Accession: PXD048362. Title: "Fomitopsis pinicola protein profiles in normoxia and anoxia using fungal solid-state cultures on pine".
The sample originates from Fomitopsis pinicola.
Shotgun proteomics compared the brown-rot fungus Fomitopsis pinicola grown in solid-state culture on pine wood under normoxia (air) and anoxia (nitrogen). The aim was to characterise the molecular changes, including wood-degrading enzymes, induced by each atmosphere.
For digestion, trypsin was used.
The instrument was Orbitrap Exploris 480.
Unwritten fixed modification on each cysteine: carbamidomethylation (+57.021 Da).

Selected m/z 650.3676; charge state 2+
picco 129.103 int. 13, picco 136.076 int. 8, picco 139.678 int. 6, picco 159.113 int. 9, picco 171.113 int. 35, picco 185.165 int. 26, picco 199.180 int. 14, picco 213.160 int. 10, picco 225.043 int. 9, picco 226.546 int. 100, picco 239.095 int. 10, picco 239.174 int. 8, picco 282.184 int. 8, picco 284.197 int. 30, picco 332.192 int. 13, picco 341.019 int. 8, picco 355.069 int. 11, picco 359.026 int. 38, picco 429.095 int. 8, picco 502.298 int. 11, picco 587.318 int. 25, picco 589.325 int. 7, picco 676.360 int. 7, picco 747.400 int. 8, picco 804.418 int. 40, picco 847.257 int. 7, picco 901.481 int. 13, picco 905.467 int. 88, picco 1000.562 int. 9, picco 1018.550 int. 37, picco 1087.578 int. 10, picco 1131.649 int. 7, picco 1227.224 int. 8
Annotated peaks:
- 332.192: y3
- 587.318: y6
- 901.481: y9
- 1000.562: y10
- 1087.578: y11
- 213.160: b2
- 129.103: y1-H2O
- 282.184: b3-H2O
- 185.165: a2
Best hit: LVSVSNLPSAQGK - 0.90
PTMs: none
Chemical formula: C56H98N16O19
Calculated monoisotopic mass: 1298.7194 Da
Error: +0.9 ppm
Share of listed intensity explained: 20%
Backbone bonds with an ion: 5 of 12
Stretches of unproven order: L1-V2, S5-L7, P8-A10, Q11-K13